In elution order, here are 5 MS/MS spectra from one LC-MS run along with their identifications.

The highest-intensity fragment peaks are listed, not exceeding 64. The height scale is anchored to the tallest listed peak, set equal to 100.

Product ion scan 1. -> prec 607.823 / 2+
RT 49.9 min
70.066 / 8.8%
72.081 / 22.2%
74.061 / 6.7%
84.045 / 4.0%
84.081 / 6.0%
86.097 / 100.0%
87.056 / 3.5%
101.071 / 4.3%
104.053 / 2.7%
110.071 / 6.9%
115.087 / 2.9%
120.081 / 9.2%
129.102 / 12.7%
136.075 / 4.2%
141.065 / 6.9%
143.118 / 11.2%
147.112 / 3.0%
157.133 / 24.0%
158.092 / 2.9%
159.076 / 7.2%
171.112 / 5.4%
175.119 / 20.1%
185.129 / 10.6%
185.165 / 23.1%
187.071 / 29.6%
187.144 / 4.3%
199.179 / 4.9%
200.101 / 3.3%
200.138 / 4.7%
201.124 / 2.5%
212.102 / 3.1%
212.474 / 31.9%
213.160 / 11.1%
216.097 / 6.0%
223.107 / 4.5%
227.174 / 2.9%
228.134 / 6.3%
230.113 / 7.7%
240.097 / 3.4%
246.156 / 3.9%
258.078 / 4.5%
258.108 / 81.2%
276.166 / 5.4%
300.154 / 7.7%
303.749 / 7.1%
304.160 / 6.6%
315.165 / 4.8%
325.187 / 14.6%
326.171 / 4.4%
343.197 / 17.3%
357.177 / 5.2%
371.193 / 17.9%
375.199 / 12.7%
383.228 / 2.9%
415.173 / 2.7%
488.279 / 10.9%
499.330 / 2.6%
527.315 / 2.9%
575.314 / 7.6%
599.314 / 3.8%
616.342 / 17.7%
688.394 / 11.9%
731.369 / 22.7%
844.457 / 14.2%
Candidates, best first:
- ADAILDQLAER (99%)
Modified residues: none
Explained intensity: 60%
Backbone bonds with an ion: 9 of 10
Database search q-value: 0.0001
Protein's organism: Fructobacillus tropaeoli
Neutral mass: 1213.631 Da
Peak labels:
70.066 / 8.8% [n/a]
72.081 / 22.2% [n/a]
74.061 / 6.7% [n/a]
84.045 / 4.0% [imm E-18]
84.081 / 6.0% [n/a]
86.097 / 100.0% [imm L/I]
87.056 / 3.5% [n/a]
101.071 / 4.3% [imm Q]
104.053 / 2.7% [n/a]
110.071 / 6.9% [n/a]
115.087 / 2.9% [n/a]
120.081 / 9.2% [n/a]
129.102 / 12.7% [n/a]
136.075 / 4.2% [n/a]
141.065 / 6.9% [n/a]
143.118 / 11.2% [n/a]
147.112 / 3.0% [n/a]
157.133 / 24.0% [AI-28 internal]
158.092 / 2.9% [y1-17]
159.076 / 7.2% [a2]
171.112 / 5.4% [n/a]
175.119 / 20.1% [y1]
185.129 / 10.6% [AI internal]
185.165 / 23.1% [n/a]
187.071 / 29.6% [b2]
187.144 / 4.3% [n/a]
199.179 / 4.9% [IL-28 internal]
200.101 / 3.3% [n/a]
200.138 / 4.7% [n/a]
201.124 / 2.5% [n/a]
212.102 / 3.1% [n/a]
212.474 / 31.9% [n/a]
213.160 / 11.1% [n/a]
216.097 / 6.0% [n/a]
223.107 / 4.5% [n/a]
227.174 / 2.9% [IL internal]
228.134 / 6.3% [n/a]
230.113 / 7.7% [a3]
240.097 / 3.4% [b3-18]
246.156 / 3.9% [n/a]
258.078 / 4.5% [n/a]
258.108 / 81.2% [b3]
276.166 / 5.4% [n/a]
300.154 / 7.7% [DAI internal]
303.749 / 7.1% [n/a]
304.160 / 6.6% [y2]
315.165 / 4.8% [n/a]
325.187 / 14.6% [n/a]
326.171 / 4.4% [n/a]
343.197 / 17.3% [a4]
357.177 / 5.2% [LDQ internal]
371.193 / 17.9% [b4]
375.199 / 12.7% [y3]
383.228 / 2.9% [n/a]
415.173 / 2.7% [n/a]
488.279 / 10.9% [y4]
499.330 / 2.6% [n/a]
527.315 / 2.9% [n/a]
575.314 / 7.6% [n/a]
599.314 / 3.8% [n/a]
616.342 / 17.7% [y5]
688.394 / 11.9% [n/a]
731.369 / 22.7% [y6]
844.457 / 14.2% [y7]

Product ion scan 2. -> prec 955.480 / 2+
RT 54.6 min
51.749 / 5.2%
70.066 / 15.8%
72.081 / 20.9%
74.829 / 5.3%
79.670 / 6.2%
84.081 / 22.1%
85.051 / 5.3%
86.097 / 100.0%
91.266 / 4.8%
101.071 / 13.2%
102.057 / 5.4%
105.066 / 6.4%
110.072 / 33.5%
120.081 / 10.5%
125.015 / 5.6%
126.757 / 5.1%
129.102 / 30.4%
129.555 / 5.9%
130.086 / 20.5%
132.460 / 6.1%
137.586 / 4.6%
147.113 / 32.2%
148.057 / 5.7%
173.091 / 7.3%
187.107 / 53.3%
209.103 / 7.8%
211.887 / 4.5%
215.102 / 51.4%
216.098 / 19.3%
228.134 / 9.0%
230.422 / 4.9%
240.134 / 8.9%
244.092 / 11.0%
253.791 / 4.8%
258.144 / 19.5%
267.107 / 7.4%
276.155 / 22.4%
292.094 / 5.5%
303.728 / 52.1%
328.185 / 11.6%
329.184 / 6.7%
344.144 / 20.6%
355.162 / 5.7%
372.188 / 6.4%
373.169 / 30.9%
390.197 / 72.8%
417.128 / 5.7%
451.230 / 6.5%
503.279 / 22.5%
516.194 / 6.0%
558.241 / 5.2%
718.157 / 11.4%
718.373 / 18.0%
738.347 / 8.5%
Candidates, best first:
- DVLDDAHELALSQINEK (99%)
Modified residues: none
Explained intensity: 75%
Backbone bonds with an ion: 8 of 16
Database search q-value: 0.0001
Protein's organism: Fructobacillus tropaeoli
Neutral mass: 1908.945 Da
Peak labels:
51.749 / 5.2% [n/a]
70.066 / 15.8% [n/a]
72.081 / 20.9% [imm V]
74.829 / 5.3% [n/a]
79.670 / 6.2% [n/a]
84.081 / 22.1% [imm K-17]
85.051 / 5.3% [n/a]
86.097 / 100.0% [imm L/I]
91.266 / 4.8% [n/a]
101.071 / 13.2% [imm Q]
102.057 / 5.4% [n/a]
105.066 / 6.4% [n/a]
110.072 / 33.5% [imm H]
120.081 / 10.5% [n/a]
125.015 / 5.6% [n/a]
126.757 / 5.1% [n/a]
129.102 / 30.4% [y1-18]
129.555 / 5.9% [n/a]
130.086 / 20.5% [y1-17]
132.460 / 6.1% [n/a]
137.586 / 4.6% [n/a]
147.113 / 32.2% [y1]
148.057 / 5.7% [n/a]
173.091 / 7.3% [n/a]
187.107 / 53.3% [a2]
209.103 / 7.8% [AH internal]
211.887 / 4.5% [n/a]
215.102 / 51.4% [b2]
216.098 / 19.3% [SQ internal]
228.134 / 9.0% [IN internal]
230.422 / 4.9% [n/a]
240.134 / 8.9% [n/a]
244.092 / 11.0% [NE internal]
253.791 / 4.8% [n/a]
258.144 / 19.5% [y2-18]
267.107 / 7.4% [HE internal]
276.155 / 22.4% [y2]
292.094 / 5.5% [n/a]
303.728 / 52.1% [n/a]
328.185 / 11.6% [b3]
329.184 / 6.7% [LSQ internal]
344.144 / 20.6% [LDD internal]
355.162 / 5.7% [n/a]
372.188 / 6.4% [y3-18]
373.169 / 30.9% [y3-17]
390.197 / 72.8% [y3]
417.128 / 5.7% [n/a]
451.230 / 6.5% [AHEL internal]
503.279 / 22.5% [y4]
516.194 / 6.0% [n/a]
558.241 / 5.2% [b5]
718.157 / 11.4% [n/a]
718.373 / 18.0% [y6]
738.347 / 8.5% [n/a]

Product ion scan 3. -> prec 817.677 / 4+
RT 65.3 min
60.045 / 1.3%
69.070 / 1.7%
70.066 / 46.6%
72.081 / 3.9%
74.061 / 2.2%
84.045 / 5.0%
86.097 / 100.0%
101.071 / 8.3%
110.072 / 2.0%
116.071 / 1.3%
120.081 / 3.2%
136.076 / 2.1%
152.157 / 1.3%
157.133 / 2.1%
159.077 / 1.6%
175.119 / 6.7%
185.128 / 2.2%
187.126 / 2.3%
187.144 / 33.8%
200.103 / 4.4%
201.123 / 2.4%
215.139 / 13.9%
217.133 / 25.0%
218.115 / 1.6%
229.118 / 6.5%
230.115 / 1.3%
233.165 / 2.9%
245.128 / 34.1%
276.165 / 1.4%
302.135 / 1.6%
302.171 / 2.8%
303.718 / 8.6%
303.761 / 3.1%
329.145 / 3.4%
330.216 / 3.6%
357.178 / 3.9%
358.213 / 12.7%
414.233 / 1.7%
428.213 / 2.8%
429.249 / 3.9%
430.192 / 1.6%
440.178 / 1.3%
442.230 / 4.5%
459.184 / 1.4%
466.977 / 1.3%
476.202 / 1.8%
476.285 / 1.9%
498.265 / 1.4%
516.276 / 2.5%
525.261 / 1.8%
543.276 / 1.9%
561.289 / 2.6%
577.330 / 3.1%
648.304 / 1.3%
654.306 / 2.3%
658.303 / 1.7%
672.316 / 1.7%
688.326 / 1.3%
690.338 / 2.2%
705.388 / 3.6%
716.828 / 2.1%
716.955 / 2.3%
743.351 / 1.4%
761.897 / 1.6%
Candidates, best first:
- TLSSATEAQIDLPFIASGDQGPLHLQTSLTR (90%)
Modified residues: none
Explained intensity: 86%
Backbone bonds with an ion: 10 of 30
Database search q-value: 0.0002
Protein's organism: Fructobacillus tropaeoli
Neutral mass: 3266.679 Da
Peak labels:
60.045 / 1.3% [imm S]
69.070 / 1.7% [n/a]
70.066 / 46.6% [imm P]
72.081 / 3.9% [n/a]
74.061 / 2.2% [a1]
84.045 / 5.0% [imm E-18]
86.097 / 100.0% [imm L/I]
101.071 / 8.3% [imm Q]
110.072 / 2.0% [imm H]
116.071 / 1.3% [n/a]
120.081 / 3.2% [imm F]
136.076 / 2.1% [n/a]
152.157 / 1.3% [n/a]
157.133 / 2.1% [IA-28 internal]
159.077 / 1.6% [SA internal]
175.119 / 6.7% [y1]
185.128 / 2.2% [IA internal]
187.126 / 2.3% [n/a]
187.144 / 33.8% [a2]
200.103 / 4.4% [AQ internal]
201.123 / 2.4% [LS internal]
215.139 / 13.9% [b2]
217.133 / 25.0% [PF-28 internal]
218.115 / 1.6% [n/a]
229.118 / 6.5% [ID internal]
230.115 / 1.3% [QT internal]
233.165 / 2.9% [n/a]
245.128 / 34.1% [PF internal]
276.165 / 1.4% [y2]
302.135 / 1.6% [ATE internal]
302.171 / 2.8% [b3]
303.718 / 8.6% [n/a]
303.761 / 3.1% [n/a]
329.145 / 3.4% [EAQ internal]
330.216 / 3.6% [n/a]
357.178 / 3.9% [QID internal]
358.213 / 12.7% [LPF internal]
414.233 / 1.7% [n/a]
428.213 / 2.8% [AQID internal]
429.249 / 3.9% [PFIA internal]
430.192 / 1.6% [TEAQ internal]
440.178 / 1.3% [n/a]
442.230 / 4.5% [b5-18]
459.184 / 1.4% [n/a]
466.977 / 1.3% [n/a]
476.202 / 1.8% [n/a]
476.285 / 1.9% [y4]
498.265 / 1.4% [n/a]
516.276 / 2.5% [n/a]
525.261 / 1.8% [n/a]
543.276 / 1.9% [b6-18]
561.289 / 2.6% [b6]
577.330 / 3.1% [y5]
648.304 / 1.3% [n/a]
654.306 / 2.3% [n/a]
658.303 / 1.7% [n/a]
672.316 / 1.7% [b7-18]
688.326 / 1.3% [n/a]
690.338 / 2.2% [b7]
705.388 / 3.6% [y6]
716.828 / 2.1% [n/a]
716.955 / 2.3% [n/a]
743.351 / 1.4% [b8-18]
761.897 / 1.6% [y14^2+]

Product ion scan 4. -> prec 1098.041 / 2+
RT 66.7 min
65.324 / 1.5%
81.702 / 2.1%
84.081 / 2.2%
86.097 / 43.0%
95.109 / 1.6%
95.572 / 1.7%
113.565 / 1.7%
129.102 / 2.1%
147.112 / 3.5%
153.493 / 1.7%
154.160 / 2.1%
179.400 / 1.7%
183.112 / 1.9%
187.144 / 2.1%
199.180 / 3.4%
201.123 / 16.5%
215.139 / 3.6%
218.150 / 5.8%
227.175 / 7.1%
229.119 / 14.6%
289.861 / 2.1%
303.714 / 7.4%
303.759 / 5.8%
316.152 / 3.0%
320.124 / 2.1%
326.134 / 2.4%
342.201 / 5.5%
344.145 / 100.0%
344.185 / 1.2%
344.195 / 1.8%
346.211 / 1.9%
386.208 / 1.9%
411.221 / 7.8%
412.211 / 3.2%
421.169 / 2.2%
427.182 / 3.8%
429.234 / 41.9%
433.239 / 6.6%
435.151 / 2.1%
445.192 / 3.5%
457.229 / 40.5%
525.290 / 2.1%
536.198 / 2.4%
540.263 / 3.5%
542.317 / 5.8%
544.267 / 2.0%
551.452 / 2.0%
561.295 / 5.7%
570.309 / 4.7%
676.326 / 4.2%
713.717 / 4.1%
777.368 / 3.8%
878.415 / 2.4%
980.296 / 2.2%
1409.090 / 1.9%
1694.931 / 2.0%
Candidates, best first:
- LDDIITDGFDVLTTDQSQAK (99%)
Modified residues: none
Explained intensity: 82%
Backbone bonds with an ion: 12 of 19
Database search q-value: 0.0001
Neutral mass: 2194.067 Da
Peak labels:
65.324 / 1.5% [n/a]
81.702 / 2.1% [n/a]
84.081 / 2.2% [imm K-17]
86.097 / 43.0% [imm L/I]
95.109 / 1.6% [n/a]
95.572 / 1.7% [n/a]
113.565 / 1.7% [n/a]
129.102 / 2.1% [y1-18]
147.112 / 3.5% [y1]
153.493 / 1.7% [n/a]
154.160 / 2.1% [n/a]
179.400 / 1.7% [n/a]
183.112 / 1.9% [n/a]
187.144 / 2.1% [IT-28 internal]
199.180 / 3.4% [II-28 internal]
201.123 / 16.5% [a2]
215.139 / 3.6% [IT internal]
218.150 / 5.8% [y2]
227.175 / 7.1% [II internal]
229.119 / 14.6% [b2]
289.861 / 2.1% [n/a]
303.714 / 7.4% [n/a]
303.759 / 5.8% [n/a]
316.152 / 3.0% [a3]
320.124 / 2.1% [DGF internal]
326.134 / 2.4% [b3-18]
342.201 / 5.5% [DII internal]
344.145 / 100.0% [b3]
344.185 / 1.2% [n/a]
344.195 / 1.8% [n/a]
346.211 / 1.9% [y3]
386.208 / 1.9% [n/a]
411.221 / 7.8% [n/a]
412.211 / 3.2% [n/a]
421.169 / 2.2% [TDGF internal]
427.182 / 3.8% [n/a]
429.234 / 41.9% [a4]
433.239 / 6.6% [y4]
435.151 / 2.1% [DGFD internal]
445.192 / 3.5% [n/a]
457.229 / 40.5% [b4]
525.290 / 2.1% [n/a]
536.198 / 2.4% [n/a]
540.263 / 3.5% [n/a]
542.317 / 5.8% [a5]
544.267 / 2.0% [y5-17]
551.452 / 2.0% [n/a]
561.295 / 5.7% [y5]
570.309 / 4.7% [b5]
676.326 / 4.2% [y6]
713.717 / 4.1% [n/a]
777.368 / 3.8% [y7]
878.415 / 2.4% [y8]
980.296 / 2.2% [n/a]
1409.090 / 1.9% [n/a]
1694.931 / 2.0% [n/a]

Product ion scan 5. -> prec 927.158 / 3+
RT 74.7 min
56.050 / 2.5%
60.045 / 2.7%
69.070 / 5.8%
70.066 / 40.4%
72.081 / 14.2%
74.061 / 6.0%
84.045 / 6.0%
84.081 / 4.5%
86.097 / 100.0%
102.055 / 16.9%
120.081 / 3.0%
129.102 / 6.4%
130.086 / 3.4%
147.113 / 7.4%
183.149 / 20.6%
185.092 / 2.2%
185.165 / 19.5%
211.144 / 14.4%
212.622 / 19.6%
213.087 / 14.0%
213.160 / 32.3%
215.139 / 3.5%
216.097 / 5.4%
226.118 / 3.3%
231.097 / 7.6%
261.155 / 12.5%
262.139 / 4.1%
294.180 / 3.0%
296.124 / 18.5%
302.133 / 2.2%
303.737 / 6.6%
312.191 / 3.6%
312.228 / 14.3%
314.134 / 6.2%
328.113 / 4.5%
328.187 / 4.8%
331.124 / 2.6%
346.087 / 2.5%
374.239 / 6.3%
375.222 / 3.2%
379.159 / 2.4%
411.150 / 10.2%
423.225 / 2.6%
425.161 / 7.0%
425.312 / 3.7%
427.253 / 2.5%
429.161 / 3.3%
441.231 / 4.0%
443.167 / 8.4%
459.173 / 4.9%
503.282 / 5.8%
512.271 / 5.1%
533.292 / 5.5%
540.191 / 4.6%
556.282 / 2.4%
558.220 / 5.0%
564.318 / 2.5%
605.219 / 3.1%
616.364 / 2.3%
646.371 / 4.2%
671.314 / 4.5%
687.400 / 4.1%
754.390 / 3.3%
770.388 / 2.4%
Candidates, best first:
- LVVLDDDLVDPDTEIPLTEALEINK (90%)
Modified residues: none
Explained intensity: 78%
Backbone bonds with an ion: 11 of 24
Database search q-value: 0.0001
Protein's organism: Fructobacillus tropaeoli
Neutral mass: 2778.452 Da
Peak labels:
56.050 / 2.5% [n/a]
60.045 / 2.7% [n/a]
69.070 / 5.8% [n/a]
70.066 / 40.4% [imm P]
72.081 / 14.2% [imm V]
74.061 / 6.0% [y1^2+]
84.045 / 6.0% [imm E-18]
84.081 / 4.5% [imm K-17]
86.097 / 100.0% [imm L/I]
102.055 / 16.9% [imm E]
120.081 / 3.0% [n/a]
129.102 / 6.4% [y1-18]
130.086 / 3.4% [y1-17]
147.113 / 7.4% [y1]
183.149 / 20.6% [IP-28 internal]
185.092 / 2.2% [DP-28 internal]
185.165 / 19.5% [a2]
211.144 / 14.4% [IP internal]
212.622 / 19.6% [n/a]
213.087 / 14.0% [DP internal]
213.160 / 32.3% [b2]
215.139 / 3.5% [LT internal]
216.097 / 5.4% [n/a]
226.118 / 3.3% [n/a]
231.097 / 7.6% [TE internal]
261.155 / 12.5% [y2]
262.139 / 4.1% [n/a]
294.180 / 3.0% [PLT-18 internal]
296.124 / 18.5% [PDT-18 internal]
302.133 / 2.2% [TEA internal]
303.737 / 6.6% [n/a]
312.191 / 3.6% [PLT internal]
312.228 / 14.3% [b3]
314.134 / 6.2% [PDT internal]
328.113 / 4.5% [DPD internal]
328.187 / 4.8% [VLD internal]
331.124 / 2.6% [n/a]
346.087 / 2.5% [DDD internal]
374.239 / 6.3% [y3]
375.222 / 3.2% [n/a]
379.159 / 2.4% [n/a]
411.150 / 10.2% [n/a]
423.225 / 2.6% [n/a]
425.161 / 7.0% [n/a]
425.312 / 3.7% [b4]
427.253 / 2.5% [VVLD internal]
429.161 / 3.3% [DPDT internal]
441.231 / 4.0% [TEIP internal]
443.167 / 8.4% [n/a]
459.173 / 4.9% [LDDD internal]
503.282 / 5.8% [y4]
512.271 / 5.1% [PLTEA internal]
533.292 / 5.5% [n/a]
540.191 / 4.6% [n/a]
556.282 / 2.4% [n/a]
558.220 / 5.0% [n/a]
564.318 / 2.5% [y10^2+]
605.219 / 3.1% [n/a]
616.364 / 2.3% [y5]
646.371 / 4.2% [n/a]
671.314 / 4.5% [n/a]
687.400 / 4.1% [y6]
754.390 / 3.3% [n/a]
770.388 / 2.4% [b7]

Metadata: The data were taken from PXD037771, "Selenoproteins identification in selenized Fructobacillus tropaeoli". The material is from Fructobacillus tropaeoli. Sample details: strain: CRL 2034; material: cell-free extract; medium: MRSf; time: 24 h growth; extract: size-exclusion chromatography selenium peak fraction, trypsin digest. Cleavage enzyme: trypsin. Fragment spectra were generated by HCD and measured on Q Exactive HF.